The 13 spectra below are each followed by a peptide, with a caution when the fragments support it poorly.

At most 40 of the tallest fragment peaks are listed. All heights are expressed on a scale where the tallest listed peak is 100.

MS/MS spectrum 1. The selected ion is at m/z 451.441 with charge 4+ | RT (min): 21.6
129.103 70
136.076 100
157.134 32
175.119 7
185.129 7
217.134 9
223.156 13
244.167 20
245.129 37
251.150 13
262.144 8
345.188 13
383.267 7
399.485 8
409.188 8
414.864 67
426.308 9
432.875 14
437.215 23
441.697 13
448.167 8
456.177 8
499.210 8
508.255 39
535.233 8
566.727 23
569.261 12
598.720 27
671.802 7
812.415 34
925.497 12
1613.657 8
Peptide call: HLEGAYADWDVVM[Oxidation]SR with a calcium ion in place of two protons (+37.947 Da) (unlocalised)
Posterior probability: 0.90
Measured neutral mass: 1801.735 Da
Identified fragments:
m/z 175.119: y1
m/z 409.188: y3
m/z 566.727: y9^2
m/z 251.150: b2
m/z 437.215: b4
m/z 508.255: b5
m/z 448.167: b8^2
m/z 598.720: b10^2
m/z 345.188: y3-64
m/z 223.156: a2
m/z 136.076: Imm-Y

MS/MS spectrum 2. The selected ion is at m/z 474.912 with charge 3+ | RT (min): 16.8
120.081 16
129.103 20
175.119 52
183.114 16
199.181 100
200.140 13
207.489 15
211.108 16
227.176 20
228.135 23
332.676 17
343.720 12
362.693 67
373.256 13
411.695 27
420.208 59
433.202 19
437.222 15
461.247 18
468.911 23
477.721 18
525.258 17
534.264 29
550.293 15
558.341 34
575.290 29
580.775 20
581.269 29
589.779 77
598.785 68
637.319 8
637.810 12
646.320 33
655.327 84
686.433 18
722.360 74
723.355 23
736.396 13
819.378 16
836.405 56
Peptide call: IIELDDKGQVVR with a calcium ion in place of two protons (+37.947 Da) (unlocalised)
Posterior probability: 0.90
Measured neutral mass: 1421.714 Da
Identified fragments:
m/z 175.119: y1
m/z 373.256: y3
m/z 558.341: y5
m/z 686.433: y6
m/z 343.720: y6^2
m/z 420.208: y7^2
m/z 477.721: y8^2
m/z 534.264: y9^2
m/z 598.785: y10^2
m/z 655.327: y11^2
m/z 437.222: y11^3
m/z 227.176: b2
m/z 433.202: b7^2
m/z 411.695: y7-17^2
m/z 525.258: y9-18^2
m/z 589.779: y10-18^2
m/z 646.320: y11-18^2
m/z 199.181: a2
m/z 468.911: precursor-18^3
m/z 200.140: internal QV-28
m/z 228.135: internal QV

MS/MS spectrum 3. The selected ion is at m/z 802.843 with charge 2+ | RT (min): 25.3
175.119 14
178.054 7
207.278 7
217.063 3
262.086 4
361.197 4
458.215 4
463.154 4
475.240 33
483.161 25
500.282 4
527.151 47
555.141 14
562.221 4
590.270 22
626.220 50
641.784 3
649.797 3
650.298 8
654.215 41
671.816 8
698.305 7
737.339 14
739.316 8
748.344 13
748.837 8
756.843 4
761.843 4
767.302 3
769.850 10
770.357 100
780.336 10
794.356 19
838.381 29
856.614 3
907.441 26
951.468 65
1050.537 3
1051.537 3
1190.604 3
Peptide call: M[Oxidation]NPGDVITFDNWR and an aluminium ion in place of three protons (+23.958 Da), position not fixed by the fragments
Posterior probability: 0.85
Measured neutral mass: 1603.671 Da
Identified fragments:
m/z 175.119: y1
m/z 361.197: y2
m/z 475.240: y3
m/z 590.270: y4
m/z 737.339: y5
m/z 838.381: y6
m/z 951.468: y7
m/z 1050.537: y8
m/z 262.086: b2
m/z 555.141: b5
m/z 654.215: b6
m/z 767.302: b7
m/z 458.215: y3-17
m/z 527.151: a5
m/z 626.220: a6
m/z 1051.537: y8+i

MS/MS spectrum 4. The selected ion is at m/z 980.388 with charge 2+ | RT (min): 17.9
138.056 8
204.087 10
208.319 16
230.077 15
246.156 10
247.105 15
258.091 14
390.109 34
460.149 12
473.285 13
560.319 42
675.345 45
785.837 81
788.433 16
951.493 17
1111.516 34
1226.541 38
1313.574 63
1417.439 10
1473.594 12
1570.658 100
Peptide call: DNC[Carbamidomethyl]PC[Carbamidomethyl]SDC[Carbamidomethyl]YLDSAK[Formyl]AR
Posterior probability: 0.90
Backbone bonds with an ion: 12 of 15 | Measured neutral mass: 1958.761 Da
Identified fragments:
m/z 246.156: y2
m/z 473.285: y4
m/z 560.319: y5
m/z 675.345: y6
m/z 788.433: y7
m/z 951.493: y8
m/z 1111.516: y9
m/z 1226.541: y10
m/z 1313.574: y11
m/z 1473.594: y12
m/z 1570.658: y13
m/z 785.837: y13^2
m/z 230.077: b2
m/z 390.109: b3
m/z 258.091: internal C[Carbamidomethyl]P
m/z 460.149: internal PC[Carbamidomethyl]SD

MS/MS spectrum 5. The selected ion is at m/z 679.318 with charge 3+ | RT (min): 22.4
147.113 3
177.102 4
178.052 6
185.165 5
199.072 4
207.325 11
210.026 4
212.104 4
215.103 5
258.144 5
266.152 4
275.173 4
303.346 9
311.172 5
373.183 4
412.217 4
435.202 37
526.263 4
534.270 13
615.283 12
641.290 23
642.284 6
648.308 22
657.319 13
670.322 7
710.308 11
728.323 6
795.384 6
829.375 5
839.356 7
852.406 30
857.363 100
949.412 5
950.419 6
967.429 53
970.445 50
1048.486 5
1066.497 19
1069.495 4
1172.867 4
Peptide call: QTVT[Dehydrated]GGDSEIVDGFNVC[Carbamidomethyl]QK
Posterior probability: 0.25
Also possible: QT[Dehydrated]VTGGDSEIVDGFNVC[Carbamidomethyl]QK (0.25); QTVTGGD[Dehydrated]SEIVDGFNVC[Carbamidomethyl]QK (0.25); QTVTGGDS[Dehydrated]EIVDGFNVC[Carbamidomethyl]QK (0.10)
The site of the modification is ambiguous.
Measured neutral mass: 2034.932 Da
Identified fragments for the first candidate:
m/z 147.113: y1
m/z 275.173: y2
m/z 435.202: y3
m/z 534.270: y4
m/z 648.308: y5
m/z 795.384: y6
m/z 852.406: y7
m/z 967.429: y8
m/z 1066.497: y9
m/z 412.217: b4
m/z 526.263: b6
m/z 641.290: b7
m/z 728.323: b8
m/z 857.363: b9
m/z 970.445: b10
m/z 258.144: y2-17
m/z 949.412: y8-18
m/z 950.419: y8-17
m/z 1048.486: y9-18
m/z 212.104: b2-18
m/z 311.172: b3-18
m/z 710.308: b8-18
m/z 839.356: b9-18
m/z 215.103: internal VD

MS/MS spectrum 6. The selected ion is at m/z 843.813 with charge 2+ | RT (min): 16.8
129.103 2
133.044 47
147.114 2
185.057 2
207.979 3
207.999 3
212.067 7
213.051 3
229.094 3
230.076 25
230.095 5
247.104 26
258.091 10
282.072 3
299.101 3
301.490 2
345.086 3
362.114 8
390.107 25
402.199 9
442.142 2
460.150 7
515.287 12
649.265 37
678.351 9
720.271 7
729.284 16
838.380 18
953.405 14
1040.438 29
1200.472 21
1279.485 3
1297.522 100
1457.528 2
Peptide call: DNC[Carbamidomethyl]PC[Carbamidomethyl]SDC[Carbamidomethyl]YLD[Dehydrated]SAK
Posterior probability: 0.70
Also possible: DNC[Carbamidomethyl]PC[Carbamidomethyl]SDC[Carbamidomethyl]YLDS[Dehydrated]AK (0.15)
The site of the modification is ambiguous.
Measured neutral mass: 1685.611 Da
Identified fragments for the first candidate:
m/z 147.114: y1
m/z 402.199: y4
m/z 515.287: y5
m/z 678.351: y6
m/z 838.380: y7
m/z 953.405: y8
m/z 1040.438: y9
m/z 1200.472: y10
m/z 1297.522: y11
m/z 649.265: y11^2
m/z 729.284: y12^2
m/z 230.076: b2
m/z 390.107: b3
m/z 129.103: y1-18
m/z 720.271: y12-18^2
m/z 212.067: b2-18
m/z 213.051: b2-17
m/z 362.114: a3
m/z 185.057: internal D[Dehydrated]S
m/z 230.095: internal C[Carbamidomethyl]P-28
m/z 258.091: internal C[Carbamidomethyl]P
m/z 460.150: internal PC[Carbamidomethyl]SD
m/z 133.044: Imm-C(cam)

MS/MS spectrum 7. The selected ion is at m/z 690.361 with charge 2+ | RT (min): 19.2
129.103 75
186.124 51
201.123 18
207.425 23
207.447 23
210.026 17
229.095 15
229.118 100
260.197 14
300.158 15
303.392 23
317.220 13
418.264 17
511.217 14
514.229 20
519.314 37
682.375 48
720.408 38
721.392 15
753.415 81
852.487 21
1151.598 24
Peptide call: IDANNVAYTTGKL
Posterior probability: 0.99
Backbone bonds with an ion: 9 of 12 | Measured neutral mass: 1378.707 Da
Identified fragments:
m/z 260.197: y2
m/z 317.220: y3
m/z 418.264: y4
m/z 519.314: y5
m/z 682.375: y6
m/z 753.415: y7
m/z 852.487: y8
m/z 1151.598: y11
m/z 229.118: b2
m/z 300.158: b3
m/z 511.217: b5-17
m/z 201.123: a2
m/z 186.124: internal GK
m/z 229.095: internal NN

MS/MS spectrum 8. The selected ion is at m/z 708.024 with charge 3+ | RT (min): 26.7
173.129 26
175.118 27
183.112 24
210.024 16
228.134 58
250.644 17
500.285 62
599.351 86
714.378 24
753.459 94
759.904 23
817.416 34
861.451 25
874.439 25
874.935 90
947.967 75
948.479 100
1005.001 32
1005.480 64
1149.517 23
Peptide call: INFNN[Deamidated]ATRDTIFDVPVER
Posterior probability: 0.95
Backbone bonds with an ion: 10 of 17 | Measured neutral mass: 2121.050 Da
Identified fragments:
m/z 175.118: y1
m/z 500.285: y4
m/z 250.644: y4^2
m/z 599.351: y5
m/z 714.378: y6
m/z 861.451: y7
m/z 759.904: y13^2
m/z 817.416: y14^2
m/z 874.439: y15^2
m/z 947.967: y16^2
m/z 1005.001: y17^2
m/z 228.134: b2

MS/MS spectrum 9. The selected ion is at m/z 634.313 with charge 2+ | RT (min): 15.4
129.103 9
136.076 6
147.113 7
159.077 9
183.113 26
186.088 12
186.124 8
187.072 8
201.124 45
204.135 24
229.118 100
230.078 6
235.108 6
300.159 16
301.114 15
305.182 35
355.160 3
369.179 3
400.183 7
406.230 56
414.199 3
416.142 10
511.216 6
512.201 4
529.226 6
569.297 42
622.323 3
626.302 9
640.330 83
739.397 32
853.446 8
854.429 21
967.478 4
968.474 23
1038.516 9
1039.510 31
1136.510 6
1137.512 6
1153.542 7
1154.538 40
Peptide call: IDANN[Deamidated]VAYTTGK
Posterior probability: 0.98
Backbone bonds with an ion: 11 of 11 | Measured neutral mass: 1266.611 Da
Identified fragments:
m/z 147.113: y1
m/z 204.135: y2
m/z 305.182: y3
m/z 406.230: y4
m/z 569.297: y5
m/z 640.330: y6
m/z 739.397: y7
m/z 854.429: y8
m/z 968.474: y9
m/z 1039.510: y10
m/z 1154.538: y11
m/z 229.118: b2
m/z 300.159: b3
m/z 414.199: b4
m/z 529.226: b5
m/z 129.103: y1-18
m/z 186.124: y2-18
m/z 622.323: y6-18
m/z 1137.512: y11-17
m/z 511.216: b5-18
m/z 512.201: b5-17
m/z 201.124: a2
m/z 159.077: internal TG
m/z 186.088: internal AN
m/z 187.072: internal DA
m/z 230.078: internal NN[Deamidated]
m/z 235.108: internal AY
m/z 301.114: internal DAN
m/z 400.183: internal ANN[Deamidated]V
m/z 416.142: internal DANN[Deamidated]
m/z 136.076: Imm-Y

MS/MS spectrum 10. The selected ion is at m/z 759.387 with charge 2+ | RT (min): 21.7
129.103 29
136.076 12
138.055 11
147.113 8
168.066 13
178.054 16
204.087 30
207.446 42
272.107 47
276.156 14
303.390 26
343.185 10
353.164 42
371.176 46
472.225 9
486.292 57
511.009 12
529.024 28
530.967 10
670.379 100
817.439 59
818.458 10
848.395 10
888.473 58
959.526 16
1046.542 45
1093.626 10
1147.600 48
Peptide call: C[Pyro-carbamidomethyl]KVTSAAFPSPIEK
Posterior probability: 0.75
Measured neutral mass: 1516.759 Da
Identified fragments:
m/z 147.113: y1
m/z 276.156: y2
m/z 486.292: y4
m/z 670.379: y6
m/z 817.439: y7
m/z 888.473: y8
m/z 959.526: y9
m/z 1046.542: y10
m/z 1147.600: y11
m/z 272.107: b2
m/z 371.176: b3
m/z 472.225: b4
m/z 848.395: b8
m/z 129.103: y1-18
m/z 353.164: b3-18
m/z 343.185: a3

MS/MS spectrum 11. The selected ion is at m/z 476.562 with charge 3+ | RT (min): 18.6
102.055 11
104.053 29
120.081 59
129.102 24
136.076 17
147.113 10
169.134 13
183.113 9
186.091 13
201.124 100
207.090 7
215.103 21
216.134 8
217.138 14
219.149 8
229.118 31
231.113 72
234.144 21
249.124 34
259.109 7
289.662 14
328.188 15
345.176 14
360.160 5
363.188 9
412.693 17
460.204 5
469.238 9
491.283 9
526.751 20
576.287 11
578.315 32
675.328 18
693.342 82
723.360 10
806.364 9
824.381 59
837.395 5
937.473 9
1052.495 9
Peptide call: EFVDLMN[Deamidated]SKESK
Posterior probability: 0.99
Backbone bonds with an ion: 10 of 11 | Measured neutral mass: 1426.664 Da
Identified fragments:
m/z 147.113: y1
m/z 234.144: y2
m/z 363.188: y3
m/z 491.283: y4
m/z 578.315: y5
m/z 289.662: y5^2
m/z 693.342: y6
m/z 824.381: y7
m/z 412.693: y7^2
m/z 937.473: y8
m/z 469.238: y8^2
m/z 1052.495: y9
m/z 526.751: y9^2
m/z 576.287: y10^2
m/z 129.102: y1-18
m/z 216.134: y2-18
m/z 345.176: y3-18
m/z 675.328: y6-18
m/z 259.109: b2-18
m/z 102.055: a1
m/z 249.124: a2
m/z 201.124: internal DL-28
m/z 215.103: internal VD
m/z 229.118: internal DL
m/z 328.188: internal VDL
m/z 360.160: internal DLM
m/z 460.204: internal N[Deamidated]SKE
m/z 104.053: Imm-M
m/z 120.081: Imm-F

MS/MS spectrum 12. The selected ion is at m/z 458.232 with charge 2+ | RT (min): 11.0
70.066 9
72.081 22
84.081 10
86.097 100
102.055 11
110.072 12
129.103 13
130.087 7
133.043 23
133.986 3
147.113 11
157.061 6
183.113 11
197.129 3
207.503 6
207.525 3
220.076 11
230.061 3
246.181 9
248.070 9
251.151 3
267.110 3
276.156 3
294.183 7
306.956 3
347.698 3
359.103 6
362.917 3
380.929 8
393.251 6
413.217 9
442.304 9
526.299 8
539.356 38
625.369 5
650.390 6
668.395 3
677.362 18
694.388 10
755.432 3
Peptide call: C[Carbamidomethyl]SEPPVVK
Posterior probability: 0.99
Backbone bonds with an ion: 6 of 7 | Measured neutral mass: 914.449 Da
Identified fragments:
m/z 147.113: y1
m/z 246.181: y2
m/z 442.304: y4
m/z 539.356: y5
m/z 668.395: y6
m/z 755.432: y7
m/z 248.070: b2
m/z 129.103: y1-18
m/z 130.087: y1-17
m/z 650.390: y6-18
m/z 230.061: b2-18
m/z 359.103: b3-18
m/z 133.043: a1
m/z 220.076: a2
m/z 294.183: internal PPV
m/z 393.251: internal PPVV
m/z 70.066: Imm-P
m/z 72.081: Imm-V
m/z 84.081: Imm-K-17
m/z 102.055: Imm-E

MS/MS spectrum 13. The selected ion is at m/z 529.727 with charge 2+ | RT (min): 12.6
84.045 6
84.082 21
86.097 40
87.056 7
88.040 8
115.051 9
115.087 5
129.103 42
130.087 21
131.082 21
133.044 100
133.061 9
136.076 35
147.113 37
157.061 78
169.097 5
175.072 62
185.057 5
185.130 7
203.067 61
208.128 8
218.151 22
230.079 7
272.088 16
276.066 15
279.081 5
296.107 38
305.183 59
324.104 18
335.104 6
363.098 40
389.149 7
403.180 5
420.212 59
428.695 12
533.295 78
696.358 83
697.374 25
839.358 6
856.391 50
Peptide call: SDC[Carbamidomethyl]YLDSAK
Posterior probability: 0.99
Backbone bonds with an ion: 7 of 8 | Measured neutral mass: 1057.439 Da
Identified fragments:
m/z 147.113: y1
m/z 218.151: y2
m/z 305.183: y3
m/z 420.212: y4
m/z 533.295: y5
m/z 696.358: y6
m/z 856.391: y7
m/z 428.695: y7^2
m/z 203.067: b2
m/z 363.098: b3
m/z 129.103: y1-18
m/z 130.087: y1-17
m/z 403.180: y4-17
m/z 839.358: y7-17
m/z 185.057: b2-18
m/z 175.072: a2
m/z 335.104: a3
m/z 276.066: internal DC[Carbamidomethyl]
m/z 296.107: internal C[Carbamidomethyl]Y-28
m/z 324.104: internal C[Carbamidomethyl]Y
m/z 84.082: Imm-K-17
m/z 86.097: Imm-L/I
m/z 88.040: Imm-D
m/z 133.044: Imm-C(cam)
m/z 136.076: Imm-Y

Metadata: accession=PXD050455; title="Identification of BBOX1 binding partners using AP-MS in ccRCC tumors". The sample analysed here came from Homo sapiens. The protein sample was treated with trypsin for digestion. Instrument = Q Exactive HF; fragmentation = HCD.